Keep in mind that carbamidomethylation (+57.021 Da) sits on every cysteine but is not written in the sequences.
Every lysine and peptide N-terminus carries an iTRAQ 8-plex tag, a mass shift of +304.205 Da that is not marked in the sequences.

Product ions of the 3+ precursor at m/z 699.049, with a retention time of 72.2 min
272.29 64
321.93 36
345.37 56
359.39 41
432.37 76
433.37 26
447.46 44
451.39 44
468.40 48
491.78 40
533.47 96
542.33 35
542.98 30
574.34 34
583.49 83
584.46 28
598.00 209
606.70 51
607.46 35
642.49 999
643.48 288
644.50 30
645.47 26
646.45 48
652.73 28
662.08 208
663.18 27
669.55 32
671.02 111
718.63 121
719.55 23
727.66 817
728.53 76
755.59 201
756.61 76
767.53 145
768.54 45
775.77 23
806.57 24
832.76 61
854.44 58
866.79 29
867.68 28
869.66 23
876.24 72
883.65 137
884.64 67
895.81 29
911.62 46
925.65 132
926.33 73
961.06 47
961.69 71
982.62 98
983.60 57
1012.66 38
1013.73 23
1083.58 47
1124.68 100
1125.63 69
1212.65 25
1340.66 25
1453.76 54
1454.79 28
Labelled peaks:
- 345.37: y3
- 432.37: y4
- 642.49: y6
- 321.93: y6^2
- 755.59: y7
- 883.65: y8
- 1012.66: y9
- 468.40: b1
- 583.49: b2
- 767.53: b4
- 854.44: b5
- 911.62: b6
- 982.62: b7
- 1083.58: b8
- 542.33: b8^2
- 1212.65: b9
- 1340.66: b10
- 671.02: b10^2
- 1453.76: b11
- 727.66: b11^2
- 876.24: b14^2
- 961.06: b16^2
- 533.47: b8-H2O^2
- 598.00: b9-H2O^2
- 662.08: b10-H2O^2
- 718.63: b11-H2O^2
- 584.46: b2 iso1
- 643.48: y6 iso1
- 756.61: y7 iso1
- 768.54: b4 iso1
- 884.64: y8 iso1
- 983.60: b7 iso1
- 1013.73: y9 iso1
- 1454.79: b11 iso1
Matches:
#1 YDLASGATEQLPLSGLR [0.99]
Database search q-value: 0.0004 | Protein match: Sortilin-related receptor (Sorl1, P0DSP1) | Position in protein: 772-788 | Measured neutral mass: 2094.125 Da | Order taken from the database: L3-A4, P12-L13, G15-L16

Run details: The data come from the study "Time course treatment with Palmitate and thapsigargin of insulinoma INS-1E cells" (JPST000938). Species of origin: Rattus rattus. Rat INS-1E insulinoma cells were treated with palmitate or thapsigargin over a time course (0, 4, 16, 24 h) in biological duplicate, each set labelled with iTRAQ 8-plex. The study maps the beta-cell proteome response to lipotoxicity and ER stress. Conditions of this sample: material: INS-1E insulinoma cells; strain: INS-1E. Digestion: trypsin. Instrument: LTQ Orbitrap Velos; fragmentation: CID. Fragment masses are of low resolution, good to about 0.5 m/z.